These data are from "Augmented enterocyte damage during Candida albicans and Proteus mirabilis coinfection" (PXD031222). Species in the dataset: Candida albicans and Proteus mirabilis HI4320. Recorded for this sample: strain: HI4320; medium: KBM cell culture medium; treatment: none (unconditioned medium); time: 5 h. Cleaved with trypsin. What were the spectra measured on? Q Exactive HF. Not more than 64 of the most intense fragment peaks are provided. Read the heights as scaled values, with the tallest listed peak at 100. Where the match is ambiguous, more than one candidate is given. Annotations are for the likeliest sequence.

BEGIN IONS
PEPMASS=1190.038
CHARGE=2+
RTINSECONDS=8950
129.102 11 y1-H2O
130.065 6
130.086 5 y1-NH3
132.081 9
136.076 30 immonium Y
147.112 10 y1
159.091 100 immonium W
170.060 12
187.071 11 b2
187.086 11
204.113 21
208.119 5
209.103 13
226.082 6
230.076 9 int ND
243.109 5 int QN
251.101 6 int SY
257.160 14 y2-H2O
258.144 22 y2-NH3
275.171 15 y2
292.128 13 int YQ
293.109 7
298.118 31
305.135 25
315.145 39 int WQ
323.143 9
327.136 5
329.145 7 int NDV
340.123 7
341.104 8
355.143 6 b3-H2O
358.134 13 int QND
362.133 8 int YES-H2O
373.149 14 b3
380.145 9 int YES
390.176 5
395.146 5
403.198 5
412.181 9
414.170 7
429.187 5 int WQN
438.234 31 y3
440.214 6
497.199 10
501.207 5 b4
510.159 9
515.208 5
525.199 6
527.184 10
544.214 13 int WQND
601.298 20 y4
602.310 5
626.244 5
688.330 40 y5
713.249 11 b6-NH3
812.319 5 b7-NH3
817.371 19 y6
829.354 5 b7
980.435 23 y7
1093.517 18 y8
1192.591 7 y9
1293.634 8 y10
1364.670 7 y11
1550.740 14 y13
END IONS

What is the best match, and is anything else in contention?
GEWQNDVGEATVLYESYYQK [high]

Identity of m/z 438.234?
m/z 438.234 is y3: the last 3 residues (YQK), charge 1+.

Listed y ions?
y1, y2, y3, y4, y5, y6, y7, y8, y9, y10, y11 and y13.